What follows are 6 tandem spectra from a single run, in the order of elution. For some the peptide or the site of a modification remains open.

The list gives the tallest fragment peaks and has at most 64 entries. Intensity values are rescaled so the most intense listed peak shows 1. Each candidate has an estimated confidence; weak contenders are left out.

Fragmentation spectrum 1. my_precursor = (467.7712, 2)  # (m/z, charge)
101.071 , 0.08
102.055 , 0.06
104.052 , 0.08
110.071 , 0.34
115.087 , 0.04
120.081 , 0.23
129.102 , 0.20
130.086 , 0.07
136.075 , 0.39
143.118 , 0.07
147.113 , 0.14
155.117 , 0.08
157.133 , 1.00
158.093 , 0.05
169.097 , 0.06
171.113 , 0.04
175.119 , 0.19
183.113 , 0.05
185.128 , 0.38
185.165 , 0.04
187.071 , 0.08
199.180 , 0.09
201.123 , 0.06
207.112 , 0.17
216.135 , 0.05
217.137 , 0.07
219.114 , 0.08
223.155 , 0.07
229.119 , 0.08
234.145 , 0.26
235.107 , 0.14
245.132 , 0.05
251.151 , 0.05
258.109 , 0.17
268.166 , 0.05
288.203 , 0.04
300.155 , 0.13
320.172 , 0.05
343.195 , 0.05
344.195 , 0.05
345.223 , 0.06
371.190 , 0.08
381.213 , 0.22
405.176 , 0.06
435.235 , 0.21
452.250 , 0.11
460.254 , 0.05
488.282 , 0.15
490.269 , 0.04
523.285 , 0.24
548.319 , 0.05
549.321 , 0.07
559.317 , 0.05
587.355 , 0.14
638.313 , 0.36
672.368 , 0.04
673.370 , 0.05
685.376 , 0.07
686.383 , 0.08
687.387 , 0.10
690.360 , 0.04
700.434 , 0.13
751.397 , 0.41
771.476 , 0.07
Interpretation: YALVEALR
Probability: 90%
Alternatives: none close
Chemical formula: C43H71N11O12
Calculated monoisotopic mass: 933.5284 Da
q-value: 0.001
Matched peaks:
- imm. E, 102.055
- imm. Y, 136.075
- y(1)-NH3, 158.093
- y(1), 175.119
- a(2), 207.112
- b(2), 235.107
- y(2), 288.203
- y(4), 488.282
- y(5), 587.355
- y(6), 700.434
- y(7), 771.476

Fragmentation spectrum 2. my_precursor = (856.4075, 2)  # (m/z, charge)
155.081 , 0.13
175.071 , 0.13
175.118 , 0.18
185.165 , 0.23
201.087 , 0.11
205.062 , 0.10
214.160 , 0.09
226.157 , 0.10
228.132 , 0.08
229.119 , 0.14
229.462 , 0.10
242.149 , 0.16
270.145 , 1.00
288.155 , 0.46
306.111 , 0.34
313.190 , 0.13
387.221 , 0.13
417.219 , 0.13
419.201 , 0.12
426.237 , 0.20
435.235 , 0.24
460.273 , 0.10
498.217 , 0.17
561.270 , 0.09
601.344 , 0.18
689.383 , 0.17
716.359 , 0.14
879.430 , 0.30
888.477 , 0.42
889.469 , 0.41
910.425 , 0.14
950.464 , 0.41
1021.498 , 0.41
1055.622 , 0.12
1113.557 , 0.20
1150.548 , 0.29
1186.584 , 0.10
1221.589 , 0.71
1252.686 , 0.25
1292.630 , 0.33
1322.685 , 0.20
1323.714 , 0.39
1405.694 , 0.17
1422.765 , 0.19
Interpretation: TGM(ox)LAAEAAYDALQGGR at M+1
Probability: 99%
Alternatives: none close
Chemical formula: C71H115N21O26S
Calculated monoisotopic mass: 1709.8043 Da
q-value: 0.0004
Matched peaks:
- y(1), 175.118
- b(3), 306.111
- y(4), 417.219
- b(4), 419.201
- b(5)-CH4SO, 426.237
- b(6), 561.270
- y(6), 601.344
- y(7), 716.359
- y(8), 879.430
- y(9), 950.464
- y(10), 1021.498
- y(11), 1150.548
- y(12), 1221.589
- y(13), 1292.630
- y(14), 1405.694

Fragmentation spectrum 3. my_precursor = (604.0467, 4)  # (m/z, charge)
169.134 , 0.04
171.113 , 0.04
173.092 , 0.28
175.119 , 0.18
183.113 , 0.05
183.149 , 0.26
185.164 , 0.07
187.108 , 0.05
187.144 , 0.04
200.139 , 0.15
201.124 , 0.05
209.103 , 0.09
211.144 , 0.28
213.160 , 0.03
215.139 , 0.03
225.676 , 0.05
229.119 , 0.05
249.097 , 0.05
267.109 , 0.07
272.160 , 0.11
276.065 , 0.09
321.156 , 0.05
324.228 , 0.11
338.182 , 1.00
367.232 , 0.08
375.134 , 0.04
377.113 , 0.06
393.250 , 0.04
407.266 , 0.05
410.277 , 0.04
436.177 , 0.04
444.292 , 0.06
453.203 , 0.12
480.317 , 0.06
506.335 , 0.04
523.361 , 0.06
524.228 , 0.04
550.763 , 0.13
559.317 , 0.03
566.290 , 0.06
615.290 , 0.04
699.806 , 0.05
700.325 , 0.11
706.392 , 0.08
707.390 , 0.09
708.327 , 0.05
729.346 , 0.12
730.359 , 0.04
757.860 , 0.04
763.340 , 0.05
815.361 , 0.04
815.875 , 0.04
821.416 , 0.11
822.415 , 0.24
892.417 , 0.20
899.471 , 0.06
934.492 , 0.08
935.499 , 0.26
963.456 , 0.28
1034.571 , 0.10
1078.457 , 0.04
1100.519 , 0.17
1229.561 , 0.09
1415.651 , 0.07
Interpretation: AKPLLTC(cam)DVWEHAYYIDYR
Probability: 99%
Alternatives: none close
Chemical formula: C112H161N27O31S
Calculated monoisotopic mass: 2412.1573 Da
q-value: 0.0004
Matched peaks:
- y(1), 175.119
- b(2)-NH3, 183.113
- int. PL-CO, 183.149
- int. LT-CO, 187.144
- b(2), 200.139
- int. ID-CO, 201.124
- int. HA, 209.103
- int. PL, 211.144
- int. LT, 215.139
- int. ID, 229.119
- int. EH-H2O, 249.097
- int. EH, 267.109
- int. C(cam)D, 276.065
- y(2)-NH3, 321.156
- int. PLL, 324.228
- y(2), 338.182
- int. C(cam)DV, 375.134
- int. TC(cam)D, 377.113
- b(4)-NH3, 393.250
- b(4), 410.277
- y(3)-NH3, 436.177
- y(3), 453.203
- b(5)-NH3, 506.335
- b(5), 523.361
- int. WEHA, 524.228
- y(8)++, 550.763
- y(4), 566.290
- y(9)++, 615.290
- y(10)-NH3++, 699.806
- y(10)++, 708.327
- y(5), 729.346
- y(11)++, 757.860
- y(12)++, 815.361
- y(6), 892.417
- b(8), 899.471
- y(7), 963.456
- y(8), 1100.519
- y(9), 1229.561
- y(10), 1415.651

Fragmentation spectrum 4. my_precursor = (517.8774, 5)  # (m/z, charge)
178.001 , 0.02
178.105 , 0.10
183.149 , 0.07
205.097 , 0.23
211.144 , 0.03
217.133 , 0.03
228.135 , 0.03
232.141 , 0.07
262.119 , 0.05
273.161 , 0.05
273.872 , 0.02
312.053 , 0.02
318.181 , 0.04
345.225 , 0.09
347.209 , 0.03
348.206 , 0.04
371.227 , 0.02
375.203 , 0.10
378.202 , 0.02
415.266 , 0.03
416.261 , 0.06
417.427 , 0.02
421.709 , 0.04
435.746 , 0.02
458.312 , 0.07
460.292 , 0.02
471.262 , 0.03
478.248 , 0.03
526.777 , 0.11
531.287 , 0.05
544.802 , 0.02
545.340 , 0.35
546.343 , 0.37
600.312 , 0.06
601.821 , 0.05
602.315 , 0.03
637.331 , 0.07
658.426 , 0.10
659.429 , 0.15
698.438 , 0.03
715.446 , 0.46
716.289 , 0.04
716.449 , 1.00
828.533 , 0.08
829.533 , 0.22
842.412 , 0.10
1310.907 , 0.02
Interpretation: RKSEGLQAAFNAIFPISSHN(deam)GLAR
Probability: 90%
Alternatives: none close
Chemical formula: C114H181N35O34
Calculated monoisotopic mass: 2584.3510 Da
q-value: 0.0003
Matched peaks:
- b(3)-NH3++, 178.105
- y(4), 416.261
- y(8)++, 421.709
- b(8)++, 435.746
- b(9)++, 471.262
- y(9)++, 478.248
- y(10)++, 526.777
- y(5), 531.287
- b(10)++, 544.802
- y(11)++, 600.312
- b(11)++, 601.821
- b(12)++, 637.331
- y(8), 842.412

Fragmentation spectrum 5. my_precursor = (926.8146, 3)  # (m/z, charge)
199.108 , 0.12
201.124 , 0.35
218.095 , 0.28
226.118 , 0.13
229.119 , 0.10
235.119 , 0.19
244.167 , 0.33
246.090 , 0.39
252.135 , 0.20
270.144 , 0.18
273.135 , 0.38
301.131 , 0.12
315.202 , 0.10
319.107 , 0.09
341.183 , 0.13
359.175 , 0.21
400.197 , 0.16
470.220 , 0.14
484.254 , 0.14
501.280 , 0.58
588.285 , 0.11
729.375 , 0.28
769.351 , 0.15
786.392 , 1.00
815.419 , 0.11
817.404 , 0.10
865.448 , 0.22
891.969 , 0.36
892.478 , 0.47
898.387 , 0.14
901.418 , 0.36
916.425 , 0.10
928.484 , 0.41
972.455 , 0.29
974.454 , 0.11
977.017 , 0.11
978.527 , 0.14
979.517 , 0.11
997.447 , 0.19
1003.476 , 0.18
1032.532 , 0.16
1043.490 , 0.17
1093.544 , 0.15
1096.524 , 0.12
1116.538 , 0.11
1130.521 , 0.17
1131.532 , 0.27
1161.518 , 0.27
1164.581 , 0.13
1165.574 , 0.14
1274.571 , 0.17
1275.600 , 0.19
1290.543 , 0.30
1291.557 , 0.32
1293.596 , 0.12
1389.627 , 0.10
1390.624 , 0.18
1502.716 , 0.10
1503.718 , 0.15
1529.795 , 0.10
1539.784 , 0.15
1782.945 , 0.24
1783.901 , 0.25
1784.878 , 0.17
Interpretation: DIPTAAEQGLPGVEVK(cam)IWHAMYAPK
Probability: 40%
Alternatives: none close
Matched peaks:
- a(2), 201.124
- b(2), 229.119
- y(2), 244.167
- y(3), 315.202
- y(7), 817.404
- y(15)++, 891.969
- y(15)++ iso1, 892.478
- y(17)++, 977.017
- y(8), 1003.476
- y(18)-NH3++, 1032.532
- b(11), 1093.544
- y(12), 1529.795
- y(15), 1782.945

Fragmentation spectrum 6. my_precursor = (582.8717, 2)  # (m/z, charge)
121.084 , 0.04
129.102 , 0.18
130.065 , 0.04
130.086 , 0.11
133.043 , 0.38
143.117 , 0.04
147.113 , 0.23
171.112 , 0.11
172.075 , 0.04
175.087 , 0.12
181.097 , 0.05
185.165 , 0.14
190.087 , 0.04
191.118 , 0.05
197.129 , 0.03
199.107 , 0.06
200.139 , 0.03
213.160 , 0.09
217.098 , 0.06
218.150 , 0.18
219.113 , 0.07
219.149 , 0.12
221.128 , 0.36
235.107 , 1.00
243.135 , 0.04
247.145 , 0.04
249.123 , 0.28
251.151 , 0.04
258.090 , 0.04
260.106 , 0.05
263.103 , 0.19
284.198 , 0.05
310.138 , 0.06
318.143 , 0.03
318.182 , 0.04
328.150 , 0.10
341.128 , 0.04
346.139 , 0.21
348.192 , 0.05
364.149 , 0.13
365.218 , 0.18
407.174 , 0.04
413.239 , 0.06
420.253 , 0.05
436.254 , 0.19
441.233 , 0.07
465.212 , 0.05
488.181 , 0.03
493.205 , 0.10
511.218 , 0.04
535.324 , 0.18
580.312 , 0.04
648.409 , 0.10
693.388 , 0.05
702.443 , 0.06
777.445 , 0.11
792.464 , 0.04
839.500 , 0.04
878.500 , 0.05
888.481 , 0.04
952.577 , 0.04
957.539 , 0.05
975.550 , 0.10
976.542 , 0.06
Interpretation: VILHSLEILK
Probability: 80%
Alternatives: none close
Matched peaks:
- y(1)-H2O, 129.102
- y(1)-NH3, 130.086
- y(1), 147.113
- a(2), 185.165
- b(2), 213.160
- y(7)++, 420.253
- y(6), 702.443
- b(7), 792.464
- y(7), 839.500
- y(8), 952.577

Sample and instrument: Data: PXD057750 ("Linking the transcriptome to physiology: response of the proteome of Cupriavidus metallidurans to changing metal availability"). Taxonomy: Cupriavidus metallidurans CH34. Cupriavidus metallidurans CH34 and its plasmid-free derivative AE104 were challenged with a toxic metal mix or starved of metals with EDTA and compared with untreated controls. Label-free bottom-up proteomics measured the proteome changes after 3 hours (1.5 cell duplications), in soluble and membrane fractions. Experimental condition: medium: Tris-buffered mineral salt medium with sodium gluconate. Digestion protease: trypsin. Peptides were fragmented with HCD and the spectra were recorded on Orbitrap Exploris 480.